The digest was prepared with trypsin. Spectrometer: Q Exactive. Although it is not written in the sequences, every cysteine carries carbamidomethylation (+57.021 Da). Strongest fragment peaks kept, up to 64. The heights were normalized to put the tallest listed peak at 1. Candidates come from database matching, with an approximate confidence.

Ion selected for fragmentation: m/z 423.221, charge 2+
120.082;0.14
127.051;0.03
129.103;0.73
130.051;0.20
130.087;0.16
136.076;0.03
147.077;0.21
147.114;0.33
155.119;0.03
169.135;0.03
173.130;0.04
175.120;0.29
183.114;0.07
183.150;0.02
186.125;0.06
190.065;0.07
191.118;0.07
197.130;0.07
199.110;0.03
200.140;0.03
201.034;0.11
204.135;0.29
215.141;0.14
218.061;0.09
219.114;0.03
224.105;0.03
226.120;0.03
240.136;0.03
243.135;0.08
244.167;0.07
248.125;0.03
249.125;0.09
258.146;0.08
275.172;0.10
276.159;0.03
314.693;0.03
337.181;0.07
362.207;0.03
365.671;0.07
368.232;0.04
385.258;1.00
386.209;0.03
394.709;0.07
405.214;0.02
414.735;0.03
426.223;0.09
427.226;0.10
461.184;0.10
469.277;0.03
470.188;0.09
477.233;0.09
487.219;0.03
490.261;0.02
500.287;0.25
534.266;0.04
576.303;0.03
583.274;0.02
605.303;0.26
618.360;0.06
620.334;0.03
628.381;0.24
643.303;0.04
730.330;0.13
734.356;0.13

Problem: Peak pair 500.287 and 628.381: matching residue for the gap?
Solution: Subtraction gives 128.094, which matches the residue mass of lysine (K) (128.095).

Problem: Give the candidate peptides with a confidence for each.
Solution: GCKDPIR
Match confidence: 0.98

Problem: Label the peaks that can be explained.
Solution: {"175.120": "y1", "385.258": "y3", "500.287": "y4", "628.381": "y5", "314.693": "y5++", "394.709": "y6++", "218.061": "b2", "461.184": "b4", "368.232": "y3-NH3", "190.065": "a2"}

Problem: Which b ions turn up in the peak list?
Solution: b2 and b4.